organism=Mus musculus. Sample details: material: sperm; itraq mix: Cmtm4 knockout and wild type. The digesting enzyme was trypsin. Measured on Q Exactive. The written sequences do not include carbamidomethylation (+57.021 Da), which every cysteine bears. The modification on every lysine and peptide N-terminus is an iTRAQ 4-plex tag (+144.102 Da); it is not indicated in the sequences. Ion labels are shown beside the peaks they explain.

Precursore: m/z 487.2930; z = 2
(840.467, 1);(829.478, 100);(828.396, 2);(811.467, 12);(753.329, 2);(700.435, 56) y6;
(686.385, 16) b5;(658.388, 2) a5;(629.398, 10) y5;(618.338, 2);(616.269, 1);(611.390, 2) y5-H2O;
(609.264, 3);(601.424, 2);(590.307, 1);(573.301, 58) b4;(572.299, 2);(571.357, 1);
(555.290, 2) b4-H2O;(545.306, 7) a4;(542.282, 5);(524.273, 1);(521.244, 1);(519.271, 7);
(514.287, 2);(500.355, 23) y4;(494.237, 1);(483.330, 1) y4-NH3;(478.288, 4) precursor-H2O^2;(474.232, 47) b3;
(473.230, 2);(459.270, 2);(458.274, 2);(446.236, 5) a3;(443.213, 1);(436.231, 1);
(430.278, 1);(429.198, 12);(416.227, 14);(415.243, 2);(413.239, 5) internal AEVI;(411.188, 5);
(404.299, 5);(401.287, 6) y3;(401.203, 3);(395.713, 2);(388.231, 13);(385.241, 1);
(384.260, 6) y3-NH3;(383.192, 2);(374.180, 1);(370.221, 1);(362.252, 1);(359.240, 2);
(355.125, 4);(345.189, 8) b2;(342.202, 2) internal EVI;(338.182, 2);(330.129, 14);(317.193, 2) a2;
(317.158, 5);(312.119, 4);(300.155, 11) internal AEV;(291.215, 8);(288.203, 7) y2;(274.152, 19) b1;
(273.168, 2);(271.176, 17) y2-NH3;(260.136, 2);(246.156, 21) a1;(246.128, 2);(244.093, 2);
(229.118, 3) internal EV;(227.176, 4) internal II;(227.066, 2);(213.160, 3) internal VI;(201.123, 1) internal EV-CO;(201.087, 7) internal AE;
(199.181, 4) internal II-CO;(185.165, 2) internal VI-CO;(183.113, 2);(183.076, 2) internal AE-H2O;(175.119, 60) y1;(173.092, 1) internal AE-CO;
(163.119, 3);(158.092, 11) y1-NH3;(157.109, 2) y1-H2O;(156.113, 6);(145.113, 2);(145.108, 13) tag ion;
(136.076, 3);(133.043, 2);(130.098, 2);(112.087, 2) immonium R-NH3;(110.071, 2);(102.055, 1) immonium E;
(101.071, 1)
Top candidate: EAEVIIR
Assignment confidence: secure
Formula: C40[13C]3H76N11[15N]O13
Error: -1.2 ppm
Explained intensity: 61%
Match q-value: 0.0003
Measured neutral mass: 972.571 Da
Residues whose order the peaks leave open: none